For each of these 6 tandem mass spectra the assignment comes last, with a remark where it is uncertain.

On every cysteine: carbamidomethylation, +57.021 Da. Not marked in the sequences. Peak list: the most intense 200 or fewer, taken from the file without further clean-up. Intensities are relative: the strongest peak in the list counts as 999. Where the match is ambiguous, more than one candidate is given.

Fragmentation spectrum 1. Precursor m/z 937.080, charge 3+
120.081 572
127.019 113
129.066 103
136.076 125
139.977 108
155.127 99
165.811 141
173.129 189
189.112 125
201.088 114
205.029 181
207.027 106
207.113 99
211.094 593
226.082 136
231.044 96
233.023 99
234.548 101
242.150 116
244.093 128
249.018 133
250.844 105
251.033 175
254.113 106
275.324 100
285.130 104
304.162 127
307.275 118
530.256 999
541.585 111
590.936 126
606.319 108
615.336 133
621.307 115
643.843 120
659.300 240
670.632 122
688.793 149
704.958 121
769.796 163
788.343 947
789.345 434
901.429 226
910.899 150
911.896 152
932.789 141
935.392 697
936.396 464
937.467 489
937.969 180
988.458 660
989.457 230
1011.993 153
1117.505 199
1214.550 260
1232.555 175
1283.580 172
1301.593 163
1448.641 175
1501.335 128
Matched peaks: 304.162 -> y2 +ER, 530.256 -> y4 +PE, 659.300 -> y5 +E, 788.343 -> y6 +E, 901.429 -> y7 +I, 988.458 -> y8 +S, 1117.505 -> y9 +E, 1214.550 -> b10, 1301.593 -> b11 +S, 1448.641 -> b12 +F, 910.899 -> b15 2+ +ENE, 1283.580 -> b11-H2O, 201.088 -> int(EA), 226.082 -> int(EN-H2O), 244.093 -> int(EN), 120.081 -> immonium F, 789.345 -> y6 M+1, 989.457 -> y8 M+1
Assignment: VIREEEEEEASFENESIEEPEER as its M+1 isotope
Match probability: 0.80
Alternative assignments: VIREEEEEEASFEN[Deamidated]ESIEEPEER (0.10)
Either deamidation, or the instrument picked a heavier isotope.
Protein: Paraneoplastic antigen Ma2 (PNMA2, Q9UL42)

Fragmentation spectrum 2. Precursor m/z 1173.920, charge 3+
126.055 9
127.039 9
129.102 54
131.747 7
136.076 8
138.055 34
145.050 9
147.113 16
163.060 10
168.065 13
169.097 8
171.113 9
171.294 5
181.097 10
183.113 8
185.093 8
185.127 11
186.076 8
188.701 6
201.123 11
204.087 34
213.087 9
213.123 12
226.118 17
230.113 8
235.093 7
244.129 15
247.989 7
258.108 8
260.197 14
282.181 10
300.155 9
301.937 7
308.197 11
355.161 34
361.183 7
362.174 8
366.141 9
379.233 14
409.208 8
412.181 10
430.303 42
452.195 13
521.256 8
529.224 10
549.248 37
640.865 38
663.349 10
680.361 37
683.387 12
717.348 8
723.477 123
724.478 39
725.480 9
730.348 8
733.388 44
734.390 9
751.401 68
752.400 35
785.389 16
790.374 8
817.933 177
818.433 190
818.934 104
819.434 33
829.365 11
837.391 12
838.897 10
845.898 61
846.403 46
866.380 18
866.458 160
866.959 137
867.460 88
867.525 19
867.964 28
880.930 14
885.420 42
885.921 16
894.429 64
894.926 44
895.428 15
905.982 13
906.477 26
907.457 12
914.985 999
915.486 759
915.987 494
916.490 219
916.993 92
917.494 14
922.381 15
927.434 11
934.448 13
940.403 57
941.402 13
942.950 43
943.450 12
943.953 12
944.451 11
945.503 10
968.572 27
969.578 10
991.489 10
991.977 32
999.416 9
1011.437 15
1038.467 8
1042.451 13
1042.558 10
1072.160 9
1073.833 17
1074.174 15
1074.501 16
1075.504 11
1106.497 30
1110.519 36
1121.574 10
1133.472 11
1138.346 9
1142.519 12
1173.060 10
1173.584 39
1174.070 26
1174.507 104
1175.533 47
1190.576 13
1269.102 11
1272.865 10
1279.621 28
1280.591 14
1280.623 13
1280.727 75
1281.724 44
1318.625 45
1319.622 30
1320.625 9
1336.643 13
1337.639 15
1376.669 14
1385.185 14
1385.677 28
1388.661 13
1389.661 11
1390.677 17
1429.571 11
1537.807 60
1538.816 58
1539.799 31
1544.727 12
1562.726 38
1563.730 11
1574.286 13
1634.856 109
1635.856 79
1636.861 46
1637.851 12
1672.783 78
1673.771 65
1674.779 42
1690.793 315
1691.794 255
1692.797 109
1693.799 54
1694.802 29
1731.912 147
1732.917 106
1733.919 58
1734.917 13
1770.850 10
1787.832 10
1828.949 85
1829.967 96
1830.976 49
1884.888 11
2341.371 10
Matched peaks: 147.113 -> y1 +K, 260.197 -> y2 +I, 430.303 -> y4 +GL, 723.477 -> y7 +PPV, 867.525 -> y9 +GS, 968.572 -> y10 +T, 1280.727 -> y13 +PSQ, 640.865 -> y13 2+, 1537.807 -> y15 +PC, 1634.856 -> y16 +P, 817.933 -> y16 2+, 1731.912 -> y17 +P, 866.458 -> y17 2+, 1828.949 -> y18 +P, 914.985 -> y18 2+, 680.361 -> b6, 751.401 -> b7 +A, 1279.621 -> b13, 1336.643 -> b14 +G, 717.348 -> b15 2+ +P, 1562.726 -> b16 +E, 1690.793 -> b17 +Q, 845.898 -> b17 2+, 1787.832 -> b18 +P, 894.429 -> b18 2+, 1884.888 -> b19 +P, 942.950 -> b19 2+, 991.489 -> b20 2+ +P, 129.102 -> y1-H2O, 905.982 -> y18-H2O 2+, 906.477 -> y18-NH3 2+, 355.161 -> b3-H2O, 733.388 -> b7-H2O, 1318.625 -> b14-H2O, 1544.727 -> b16-H2O, 1672.783 -> b17-H2O, 837.391 -> b17-NH3 2+, 885.420 -> b18-H2O 2+, 934.448 -> b19-NH3 2+, 1173.584 -> parent 3+, 169.097 -> int(AP), 171.113 -> int(GL), 185.093 -> int(PS), 185.127 -> int(LA), 226.118 -> int(QP), 230.113 -> int(QT), 244.129 -> int(DK), 258.108 -> int(EQ), 282.181 -> int(PLA), 308.197 -> int(PPL), 379.233 -> int(PPLA), 412.181 -> int(GPEQ), 452.195 -> int(PPPC), 529.224 -> int(PSGGTE), 549.248 -> int(PPPPC), 724.478 -> y7 M+1, 725.480 -> y7 M+2, 734.390 -> b7-H2O M+1, 752.400 -> b7 M+1, 818.433 -> y16 2+ M+1, 818.934 -> y16 2+ M+2, 819.434 -> y16 2+ M+3, 846.403 -> b17 2+ M+1, 866.959 -> y17 2+ M+1, 867.460 -> y17 2+ M+2, 867.964 -> y17 2+ M+3, 885.921 -> b18-H2O 2+ M+1, 894.926 -> b18 2+ M+1, 895.428 -> b18 2+ M+2, 915.486 -> y18 2+ M+1, 915.987 -> y18 2+ M+2, 916.490 -> y18 2+ M+3, 943.450 -> b19 2+ M+1, 943.953 -> b19 2+ M+2, 944.451 -> b19 2+ M+3, 969.578 -> y10 M+1, 1280.623 -> b13 M+1, 1281.724 -> y13 M+1, 1319.622 -> b14-H2O M+1, 1320.625 -> b14-H2O M+2, 1337.639 -> b14 M+1, 1538.816 -> y15 M+1, 1563.730 -> b16 M+1, 1635.856 -> y16 M+1, 1636.861 -> y16 M+2, 1637.851 -> y16 M+3, 1691.794 -> b17 M+1, 1692.797 -> b17 M+2, 1693.799 -> b17 M+3, 1732.917 -> y17 M+1, 1733.919 -> y17 M+2, 1734.917 -> y17 M+3, 1829.967 -> y18 M+1, 1830.976 -> y18 M+2
Assignment: EDKPPLAPSGGTEGPEQPPPPCPSQTGSPPVGLIK as its M+1 isotope
Match probability: 0.90
Alternative assignments: none
PTMs: only the fixed ones
Theoretical neutral mass: 3517.7399 Da
Protein: Ataxin-2-like protein (ATXN2L, Q8WWM7)

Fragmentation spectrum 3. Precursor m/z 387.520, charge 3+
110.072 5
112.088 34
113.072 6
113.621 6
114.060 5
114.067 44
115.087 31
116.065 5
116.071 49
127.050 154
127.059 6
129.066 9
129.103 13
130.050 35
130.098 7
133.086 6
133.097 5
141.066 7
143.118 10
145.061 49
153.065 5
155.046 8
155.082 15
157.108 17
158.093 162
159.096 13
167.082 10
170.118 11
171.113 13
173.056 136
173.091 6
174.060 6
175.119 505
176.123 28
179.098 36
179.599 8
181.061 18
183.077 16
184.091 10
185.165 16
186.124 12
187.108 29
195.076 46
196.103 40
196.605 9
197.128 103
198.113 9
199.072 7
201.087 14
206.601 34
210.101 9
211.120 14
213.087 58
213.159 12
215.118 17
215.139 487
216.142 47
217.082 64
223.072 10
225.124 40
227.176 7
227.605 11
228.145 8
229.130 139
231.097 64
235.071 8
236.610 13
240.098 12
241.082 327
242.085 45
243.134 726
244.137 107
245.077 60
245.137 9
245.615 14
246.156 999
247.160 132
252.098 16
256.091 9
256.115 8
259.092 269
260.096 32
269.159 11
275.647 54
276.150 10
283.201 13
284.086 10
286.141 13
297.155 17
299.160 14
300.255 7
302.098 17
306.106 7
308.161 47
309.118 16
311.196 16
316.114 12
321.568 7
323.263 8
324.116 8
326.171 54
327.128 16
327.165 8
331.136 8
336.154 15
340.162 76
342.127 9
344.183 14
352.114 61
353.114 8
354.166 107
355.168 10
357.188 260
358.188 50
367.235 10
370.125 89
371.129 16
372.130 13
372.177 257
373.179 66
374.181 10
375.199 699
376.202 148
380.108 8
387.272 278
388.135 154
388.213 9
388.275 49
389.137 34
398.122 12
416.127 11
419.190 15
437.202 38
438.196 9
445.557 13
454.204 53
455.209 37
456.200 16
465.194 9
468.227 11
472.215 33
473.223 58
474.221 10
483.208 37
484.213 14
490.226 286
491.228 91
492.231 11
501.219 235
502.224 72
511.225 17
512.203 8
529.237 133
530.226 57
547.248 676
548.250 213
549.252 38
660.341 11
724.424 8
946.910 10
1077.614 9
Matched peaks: 175.119 -> y1 +R, 246.156 -> y2 +A, 375.199 -> y3 +E, 490.226 -> y4 +D, 245.615 -> y4 2+, 547.248 -> y5 +G, 243.134 -> b2 +IE, 372.177 -> b3 +E, 501.219 -> b4 +E, 157.108 -> y1-H2O, 158.093 -> y1-NH3, 228.145 -> y2-H2O, 229.130 -> y2-NH3, 357.188 -> y3-H2O, 179.098 -> y3-H2O 2+, 472.215 -> y4-H2O, 236.610 -> y4-H2O 2+, 529.237 -> y5-H2O, 530.226 -> y5-NH3, 225.124 -> b2-H2O, 354.166 -> b3-H2O, 483.208 -> b4-H2O, 215.139 -> a2, 344.183 -> a3, 473.223 -> a4, 143.118 -> int(LG-CO), 145.061 -> int(GD-CO), 171.113 -> int(LG), 173.056 -> int(GD), 173.091 -> int(EA-CO), 183.077 -> int(EA-H2O), 201.087 -> int(EA), 217.082 -> int(DE-CO), 231.097 -> int(EE-CO), 241.082 -> int(EE-H2O), 245.077 -> int(DE), 259.092 -> int(EE), 284.086 -> int(GDE-H2O), 286.141 -> int(LGD), 302.098 -> int(GDE), 316.114 -> int(DEA), 370.125 -> int(EEE-H2O), 388.135 -> int(EEE), 112.088 -> immonium R-NH3, 159.096 -> y1-NH3 M+1, 174.060 -> int(GD) M+1, 176.123 -> y1 M+1, 179.599 -> y3-H2O 2+ M+1, 216.142 -> a2 M+1, 242.085 -> int(EE-H2O) M+1, 244.137 -> b2 M+1, 247.160 -> y2 M+1, 260.096 -> int(EE) M+1, 355.168 -> b3-H2O M+1, 358.188 -> y3-H2O M+1, 371.129 -> int(EEE-H2O) M+1, 373.179 -> b3 M+1, 374.181 -> b3 M+2, 376.202 -> y3 M+1, 389.137 -> int(EEE) M+1, 484.213 -> b4-H2O M+1, 491.228 -> y4 M+1, 492.231 -> y4 M+2, 502.224 -> b4 M+1, 548.250 -> y5 M+1, 549.252 -> y5 M+2
Assignment: IEEELGDEAR
Match probability: 0.99
Alternative assignments: none
PTMs: none
Theoretical neutral mass: 1159.5357 Da
Protein: Gamma-enolase (ENO2, P09104)

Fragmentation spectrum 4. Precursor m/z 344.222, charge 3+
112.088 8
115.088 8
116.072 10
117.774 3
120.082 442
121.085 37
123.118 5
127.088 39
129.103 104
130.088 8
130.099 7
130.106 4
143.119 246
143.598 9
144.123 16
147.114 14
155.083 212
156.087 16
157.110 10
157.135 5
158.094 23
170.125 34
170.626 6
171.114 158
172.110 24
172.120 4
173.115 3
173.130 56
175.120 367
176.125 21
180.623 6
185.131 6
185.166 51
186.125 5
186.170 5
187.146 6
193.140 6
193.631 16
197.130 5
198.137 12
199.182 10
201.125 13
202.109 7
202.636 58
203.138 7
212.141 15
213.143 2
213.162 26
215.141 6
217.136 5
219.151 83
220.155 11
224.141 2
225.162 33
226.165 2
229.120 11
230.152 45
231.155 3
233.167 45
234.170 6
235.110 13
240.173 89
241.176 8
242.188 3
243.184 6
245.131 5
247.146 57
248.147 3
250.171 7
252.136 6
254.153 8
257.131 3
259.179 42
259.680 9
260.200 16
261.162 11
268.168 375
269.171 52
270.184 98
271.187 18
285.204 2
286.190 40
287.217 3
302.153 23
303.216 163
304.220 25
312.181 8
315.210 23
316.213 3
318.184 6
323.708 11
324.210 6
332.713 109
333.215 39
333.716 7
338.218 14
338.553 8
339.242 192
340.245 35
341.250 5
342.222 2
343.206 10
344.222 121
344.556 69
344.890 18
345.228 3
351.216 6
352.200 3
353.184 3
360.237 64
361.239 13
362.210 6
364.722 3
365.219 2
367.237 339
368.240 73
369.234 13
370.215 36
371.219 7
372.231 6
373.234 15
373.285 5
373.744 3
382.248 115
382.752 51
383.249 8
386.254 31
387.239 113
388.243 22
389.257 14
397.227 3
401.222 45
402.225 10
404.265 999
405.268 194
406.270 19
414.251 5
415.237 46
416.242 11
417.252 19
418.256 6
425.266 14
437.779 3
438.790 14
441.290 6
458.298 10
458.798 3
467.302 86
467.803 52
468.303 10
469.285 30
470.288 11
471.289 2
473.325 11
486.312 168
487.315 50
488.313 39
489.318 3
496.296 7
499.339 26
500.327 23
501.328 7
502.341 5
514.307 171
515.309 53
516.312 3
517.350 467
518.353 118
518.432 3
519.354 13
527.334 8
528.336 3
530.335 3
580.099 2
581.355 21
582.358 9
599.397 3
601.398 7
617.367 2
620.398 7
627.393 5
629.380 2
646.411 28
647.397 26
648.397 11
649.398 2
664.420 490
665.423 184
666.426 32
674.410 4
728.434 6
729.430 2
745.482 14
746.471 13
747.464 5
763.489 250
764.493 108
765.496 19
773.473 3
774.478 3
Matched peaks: 175.120 -> y1 +R, 303.216 -> y2 +K, 404.265 -> y3 +T, 202.636 -> y3 2+, 517.350 -> y4 +I, 259.179 -> y4 2+, 664.420 -> y5 +F, 332.713 -> y5 2+, 763.489 -> y6 +V, 382.248 -> y6 2+, 438.790 -> y7 2+ +I, 467.302 -> y8 2+ +G, 155.083 -> b2 +PG, 268.168 -> b3 +I, 367.237 -> b4 +V, 514.307 -> b5 +F, 627.393 -> b6 +I, 728.434 -> b7 +T, 157.110 -> y1-H2O, 158.094 -> y1-NH3, 285.204 -> y2-H2O, 286.190 -> y2-NH3, 143.598 -> y2-NH3 2+, 386.254 -> y3-H2O, 387.239 -> y3-NH3, 193.631 -> y3-H2O 2+, 499.339 -> y4-H2O, 500.327 -> y4-NH3, 250.171 -> y4-H2O 2+, 646.411 -> y5-H2O, 647.397 -> y5-NH3, 323.708 -> y5-H2O 2+, 745.482 -> y6-H2O, 458.298 -> y8-H2O 2+, 496.296 -> b5-H2O, 127.088 -> a2, 240.173 -> a3, 339.242 -> a4, 486.312 -> a5, 599.397 -> a6, 338.218 -> parent-H2O 3+, 344.222 -> parent 3+, 143.119 -> int(GI-CO), 171.114 -> int(GI), 185.166 -> int(IV-CO), 187.146 -> int(IT-CO), 197.130 -> int(IT-H2O), 212.141 -> int(TK-H2O), 213.162 -> int(IV), 215.141 -> int(IT), 219.151 -> int(VF-CO), 230.152 -> int(TK), 233.167 -> int(FI-CO), 247.146 -> int(VF), 261.162 -> int(FI), 270.184 -> int(GIV), 362.210 -> int(FIT), 417.252 -> int(GIVF), 112.088 -> immonium R-NH3, 120.082 -> immonium F, 121.085 -> immonium F M+1, 144.123 -> int(GI-CO) M+1, 156.087 -> b2 M+1, 176.125 -> y1 M+1, 186.170 -> int(IV-CO) M+1, 203.138 -> y3 2+ M+1, 213.143 -> int(TK-H2O) M+1, 220.155 -> int(VF-CO) M+1, 231.155 -> int(TK) M+1, 234.170 -> int(FI-CO) M+1, 241.176 -> a3 M+1, 248.147 -> int(VF) M+1, 259.680 -> y4 2+ M+1, 269.171 -> b3 M+1, 271.187 -> int(GIV) M+1, 304.220 -> y2 M+1, 324.210 -> y5-H2O 2+ M+1, 333.215 -> y5 2+ M+1, 333.716 -> y5 2+ M+2, 338.553 -> parent-H2O 3+ M+1, 340.245 -> a4 M+1, 341.250 -> a4 M+2, 344.556 -> parent 3+ M+1, 344.890 -> parent 3+ M+2, 345.228 -> parent 3+ M+3, 368.240 -> b4 M+1, 382.752 -> y6 2+ M+1, 388.243 -> y3-NH3 M+1, 405.268 -> y3 M+1, 406.270 -> y3 M+2, 418.256 -> int(GIVF) M+1, 458.798 -> y8-H2O 2+ M+1, 467.803 -> y8 2+ M+1, 468.303 -> y8 2+ M+2, 487.315 -> a5 M+1, 501.328 -> y4-NH3 M+1, 515.309 -> b5 M+1, 516.312 -> b5 M+2, 518.353 -> y4 M+1, 519.354 -> y4 M+2, 648.397 -> y5-NH3 M+1, 649.398 -> y5-NH3 M+2, 665.423 -> y5 M+1, 666.426 -> y5 M+2, 764.493 -> y6 M+1, 765.496 -> y6 M+2
Assignment: PGIVFITKR
Match probability: 0.99
Alternative assignments: none
PTMs: none
Theoretical neutral mass: 1029.6335 Da
Protein: C-C motif chemokine 14 (CCL14, Q16627)

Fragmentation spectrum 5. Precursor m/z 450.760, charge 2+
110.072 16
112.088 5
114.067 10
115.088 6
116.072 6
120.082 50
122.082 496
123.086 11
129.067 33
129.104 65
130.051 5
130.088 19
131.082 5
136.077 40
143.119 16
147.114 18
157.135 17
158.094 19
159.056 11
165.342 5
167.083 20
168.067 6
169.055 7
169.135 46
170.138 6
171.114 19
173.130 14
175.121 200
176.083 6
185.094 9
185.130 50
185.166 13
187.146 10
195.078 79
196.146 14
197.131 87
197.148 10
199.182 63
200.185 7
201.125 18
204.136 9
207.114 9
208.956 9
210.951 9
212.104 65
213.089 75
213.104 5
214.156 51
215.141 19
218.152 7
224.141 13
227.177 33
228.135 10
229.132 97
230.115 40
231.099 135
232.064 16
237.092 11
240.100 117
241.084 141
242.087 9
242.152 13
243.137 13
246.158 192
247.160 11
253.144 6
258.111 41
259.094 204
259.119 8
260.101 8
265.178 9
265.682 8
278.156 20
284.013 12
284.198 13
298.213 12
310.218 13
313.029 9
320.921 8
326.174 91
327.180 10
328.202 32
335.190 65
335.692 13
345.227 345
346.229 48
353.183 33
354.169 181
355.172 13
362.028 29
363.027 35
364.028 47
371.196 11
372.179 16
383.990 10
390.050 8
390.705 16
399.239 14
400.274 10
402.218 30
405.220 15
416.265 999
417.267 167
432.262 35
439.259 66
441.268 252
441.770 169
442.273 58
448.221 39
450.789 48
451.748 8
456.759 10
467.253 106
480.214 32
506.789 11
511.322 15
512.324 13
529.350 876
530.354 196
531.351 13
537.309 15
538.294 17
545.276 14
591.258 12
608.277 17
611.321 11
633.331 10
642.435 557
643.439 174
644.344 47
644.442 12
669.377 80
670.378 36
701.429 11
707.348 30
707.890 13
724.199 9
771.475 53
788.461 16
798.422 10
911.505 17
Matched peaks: 175.121 -> y1 +R, 246.158 -> y2 +A, 345.227 -> y3 +V, 416.265 -> y4 +A, 529.350 -> y5 +L, 265.178 -> y5 2+, 642.435 -> y6 +I, 771.475 -> y7 +E, 258.111 -> b2 +QE, 371.196 -> b3 +I, 158.094 -> y1-NH3, 229.132 -> y2-NH3, 328.202 -> y3-NH3, 399.239 -> y4-NH3, 240.100 -> b2-H2O, 241.084 -> b2-NH3, 353.183 -> b3-H2O, 354.169 -> b3-NH3, 467.253 -> b4-NH3, 537.309 -> b5-H2O, 538.294 -> b5-NH3, 230.115 -> a2, 441.268 -> parent-H2O 2+, 143.119 -> int(AV-CO), 157.135 -> int(LA-CO), 171.114 -> int(AV), 185.130 -> int(LA), 199.182 -> int(IL-CO), 215.141 -> int(EI-CO), 227.177 -> int(IL), 242.152 -> int(AVA), 243.137 -> int(EI), 284.198 -> int(LAV), 298.213 -> int(ILA), 112.088 -> immonium R-NH3, 200.185 -> int(IL-CO) M+1, 242.087 -> b2-NH3 M+1, 247.160 -> y2 M+1, 265.682 -> y5 2+ M+1, 346.229 -> y3 M+1, 355.172 -> b3-NH3 M+1, 417.267 -> y4 M+1, 441.770 -> parent-H2O 2+ M+1, 442.273 -> parent-H2O 2+ M+2, 530.354 -> y5 M+1, 643.439 -> y6 M+1, 644.442 -> y6 M+2
Assignment: QEILAVAR as its M+1 isotope
Match probability: 0.80
Alternative assignments: Q[Deamidated]EILAVAR (0.10)
Either deamidation, or the instrument picked a heavier isotope.
Protein: Exocyst complex component 3-like protein 2 (EXOC3L2, Q2M3D2)

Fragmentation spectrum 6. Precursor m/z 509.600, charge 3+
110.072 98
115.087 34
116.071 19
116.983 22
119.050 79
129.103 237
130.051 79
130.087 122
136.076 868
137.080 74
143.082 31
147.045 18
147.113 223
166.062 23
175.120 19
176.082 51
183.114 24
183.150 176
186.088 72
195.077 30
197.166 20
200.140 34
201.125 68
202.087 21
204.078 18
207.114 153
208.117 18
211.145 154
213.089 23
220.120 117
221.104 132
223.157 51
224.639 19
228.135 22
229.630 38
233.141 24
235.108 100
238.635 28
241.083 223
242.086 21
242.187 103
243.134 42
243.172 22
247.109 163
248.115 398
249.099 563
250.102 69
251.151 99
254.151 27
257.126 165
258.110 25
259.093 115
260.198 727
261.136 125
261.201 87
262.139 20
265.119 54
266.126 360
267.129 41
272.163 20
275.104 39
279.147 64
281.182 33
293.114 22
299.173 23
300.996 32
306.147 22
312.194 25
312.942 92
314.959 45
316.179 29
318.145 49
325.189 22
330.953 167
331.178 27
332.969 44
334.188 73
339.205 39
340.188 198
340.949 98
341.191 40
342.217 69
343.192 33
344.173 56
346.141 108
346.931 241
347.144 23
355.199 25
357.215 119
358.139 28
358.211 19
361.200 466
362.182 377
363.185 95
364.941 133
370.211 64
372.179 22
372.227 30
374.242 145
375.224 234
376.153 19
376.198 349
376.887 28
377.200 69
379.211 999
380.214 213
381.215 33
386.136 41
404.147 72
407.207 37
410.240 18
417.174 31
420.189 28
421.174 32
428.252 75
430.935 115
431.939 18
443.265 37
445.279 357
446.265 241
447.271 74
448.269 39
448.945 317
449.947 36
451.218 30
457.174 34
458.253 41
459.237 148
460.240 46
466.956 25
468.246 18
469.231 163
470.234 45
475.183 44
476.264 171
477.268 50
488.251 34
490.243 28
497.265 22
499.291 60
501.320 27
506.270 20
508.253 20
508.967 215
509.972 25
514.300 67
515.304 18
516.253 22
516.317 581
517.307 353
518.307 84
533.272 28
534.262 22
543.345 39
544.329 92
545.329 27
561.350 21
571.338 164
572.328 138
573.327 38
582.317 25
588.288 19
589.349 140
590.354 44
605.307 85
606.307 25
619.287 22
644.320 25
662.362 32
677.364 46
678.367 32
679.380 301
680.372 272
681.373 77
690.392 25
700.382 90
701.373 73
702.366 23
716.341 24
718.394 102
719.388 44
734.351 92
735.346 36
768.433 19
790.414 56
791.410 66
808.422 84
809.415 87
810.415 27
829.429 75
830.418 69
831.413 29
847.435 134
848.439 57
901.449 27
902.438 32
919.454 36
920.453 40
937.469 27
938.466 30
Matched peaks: 147.113 -> y1 +K, 260.198 -> y2 +L, 374.242 -> y3 +N, 445.279 -> y4 +A, 516.317 -> y5 +A, 679.380 -> y6 +Y, 808.422 -> y7 +E, 937.469 -> y8 +E, 266.126 -> b2 +QH, 379.211 -> b3 +I, 476.264 -> b4 +P, 238.635 -> b4 2+, 589.349 -> b5 +L, 718.394 -> b6 +E, 847.435 -> b7 +E, 129.103 -> y1-H2O, 130.087 -> y1-NH3, 242.187 -> y2-H2O, 243.172 -> y2-NH3, 357.215 -> y3-NH3, 428.252 -> y4-NH3, 499.291 -> y5-NH3, 790.414 -> y7-H2O, 919.454 -> y8-H2O, 248.115 -> b2-H2O, 249.099 -> b2-NH3, 361.200 -> b3-H2O, 362.182 -> b3-NH3, 458.253 -> b4-H2O, 459.237 -> b4-NH3, 229.630 -> b4-H2O 2+, 571.338 -> b5-H2O, 700.382 -> b6-H2O, 829.429 -> b7-H2O, 448.269 -> a4, 561.350 -> a5, 690.392 -> a6, 115.087 -> int(AA-CO), 143.082 -> int(AA), 183.150 -> int(IP-CO), 186.088 -> int(AN), 200.140 -> int(NL-CO), 207.114 -> int(YA-CO), 211.145 -> int(IP), 223.157 -> int(HI-CO), 228.135 -> int(NL), 235.108 -> int(YA), 241.083 -> int(EE-H2O), 243.134 -> int(LE), 251.151 -> int(HI), 257.126 -> int(AAN), 259.093 -> int(EE), 265.119 -> int(EY-CO), 275.104 -> int(EY-H2O), 293.114 -> int(EY), 299.173 -> int(ANL), 306.147 -> int(YAA), 340.188 -> int(PLE), 370.211 -> int(AANL), 372.179 -> int(LEE), 420.189 -> int(YAAN), 469.231 -> int(PLEE), 110.072 -> immonium H, 136.076 -> immonium Y, 137.080 -> immonium Y M+1, 208.117 -> int(YA-CO) M+1, 242.086 -> int(EE-H2O) M+1, 250.102 -> b2-NH3 M+1, 261.201 -> y2 M+1, 267.129 -> b2 M+1, 341.191 -> int(PLE) M+1, 363.185 -> b3-NH3 M+1, 380.214 -> b3 M+1, 381.215 -> b3 M+2, 460.240 -> b4-NH3 M+1, 470.234 -> int(PLEE) M+1, 477.268 -> b4 M+1, 590.354 -> b5 M+1, 791.410 -> y7-H2O M+1, 848.439 -> b7 M+1, 920.453 -> y8-H2O M+1, 938.466 -> y8 M+1
Assignment: QHIPLEEYAANLK as its M+1 isotope
Match probability: 0.90
Alternative assignments: none
PTMs: none
Theoretical neutral mass: 1524.7936 Da
Protein: Isoamyl acetate-hydrolyzing esterase 1 homolog (IAH1, Q2TAA2)

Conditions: The sample was prepared from Homo sapiens. The peptides come from proteins digested with trypsin. The fragmentation method was HCD.